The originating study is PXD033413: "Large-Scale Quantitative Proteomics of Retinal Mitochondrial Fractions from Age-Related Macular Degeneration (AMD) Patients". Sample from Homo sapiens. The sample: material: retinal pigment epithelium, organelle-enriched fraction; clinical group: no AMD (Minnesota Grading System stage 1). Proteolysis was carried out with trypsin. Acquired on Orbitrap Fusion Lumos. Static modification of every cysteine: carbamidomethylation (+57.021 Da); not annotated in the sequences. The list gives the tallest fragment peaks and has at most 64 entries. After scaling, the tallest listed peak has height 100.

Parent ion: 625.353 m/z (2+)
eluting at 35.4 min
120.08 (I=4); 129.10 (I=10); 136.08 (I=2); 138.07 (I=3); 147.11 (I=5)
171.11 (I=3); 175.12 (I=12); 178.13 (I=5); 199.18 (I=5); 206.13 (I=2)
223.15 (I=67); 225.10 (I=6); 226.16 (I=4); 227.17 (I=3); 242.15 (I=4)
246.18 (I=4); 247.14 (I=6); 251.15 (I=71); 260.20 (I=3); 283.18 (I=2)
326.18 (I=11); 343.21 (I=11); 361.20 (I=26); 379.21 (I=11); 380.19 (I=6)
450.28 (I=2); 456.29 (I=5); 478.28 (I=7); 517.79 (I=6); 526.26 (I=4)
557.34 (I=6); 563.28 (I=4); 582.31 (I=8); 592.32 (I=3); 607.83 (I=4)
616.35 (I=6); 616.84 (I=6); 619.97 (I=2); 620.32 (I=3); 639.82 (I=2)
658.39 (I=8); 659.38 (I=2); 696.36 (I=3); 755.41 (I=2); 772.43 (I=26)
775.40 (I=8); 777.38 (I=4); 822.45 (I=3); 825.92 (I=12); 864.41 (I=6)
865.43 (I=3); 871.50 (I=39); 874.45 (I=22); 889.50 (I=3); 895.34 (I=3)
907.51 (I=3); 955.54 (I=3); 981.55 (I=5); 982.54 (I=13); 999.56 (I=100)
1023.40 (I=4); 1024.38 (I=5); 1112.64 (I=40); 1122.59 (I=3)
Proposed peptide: HLQVNTTLPAR
Chance of being right: 0.99
Alternatives: -
Formula: C54H92N18O16
Calculated monoisotopic mass: 1248.6939 Da
Explained intensity: 72%
Bond coverage: 9 of 10
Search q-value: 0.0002
Neutral mass: 1248.691 Da
Peptide ends: one end was not made by the enzyme
Order not shown by the fragments: P9-A10
Identified fragments:
120.08 (I=4) [n/a]; 129.10 (I=10) [n/a]; 136.08 (I=2) [n/a]; 138.07 (I=3) [n/a]; 147.11 (I=5) [n/a]
171.11 (I=3) [n/a]; 175.12 (I=12) [y1]; 178.13 (I=5) [n/a]; 199.18 (I=5) [n/a]; 206.13 (I=2) [n/a]
223.15 (I=67) [a2]; 225.10 (I=6) [n/a]; 226.16 (I=4) [n/a]; 227.17 (I=3) [n/a]; 242.15 (I=4) [int(LQ)]
246.18 (I=4) [n/a]; 247.14 (I=6) [n/a]; 251.15 (I=71) [b2]; 260.20 (I=3) [n/a]; 283.18 (I=2) [n/a]
326.18 (I=11) [y3-NH3]; 343.21 (I=11) [y3]; 361.20 (I=26) [b3-H2O]; 379.21 (I=11) [b3]; 380.19 (I=6) [n/a]
450.28 (I=2) [a4]; 456.29 (I=5) [y4]; 478.28 (I=7) [b4]; 517.79 (I=6) [n/a]; 526.26 (I=4) [n/a]
557.34 (I=6) [y5]; 563.28 (I=4) [n/a]; 582.31 (I=8) [n/a]; 592.32 (I=3) [b5]; 607.83 (I=4) [n/a]
616.35 (I=6) [parent-H2O^2+]; 616.84 (I=6) [parent-NH3^2+]; 619.97 (I=2) [n/a]; 620.32 (I=3) [n/a]; 639.82 (I=2) [n/a]
658.39 (I=8) [y6]; 659.38 (I=2) [n/a]; 696.36 (I=3) [n/a]; 755.41 (I=2) [n/a]; 772.43 (I=26) [y7]
775.40 (I=8) [n/a]; 777.38 (I=4) [n/a]; 822.45 (I=3) [n/a]; 825.92 (I=12) [n/a]; 864.41 (I=6) [n/a]
865.43 (I=3) [n/a]; 871.50 (I=39) [y8]; 874.45 (I=22) [n/a]; 889.50 (I=3) [n/a]; 895.34 (I=3) [n/a]
907.51 (I=3) [b8]; 955.54 (I=3) [n/a]; 981.55 (I=5) [y9-H2O]; 982.54 (I=13) [y9-NH3]; 999.56 (I=100) [y9]
1023.40 (I=4) [n/a]; 1024.38 (I=5) [n/a]; 1112.64 (I=40) [y10]; 1122.59 (I=3) [n/a]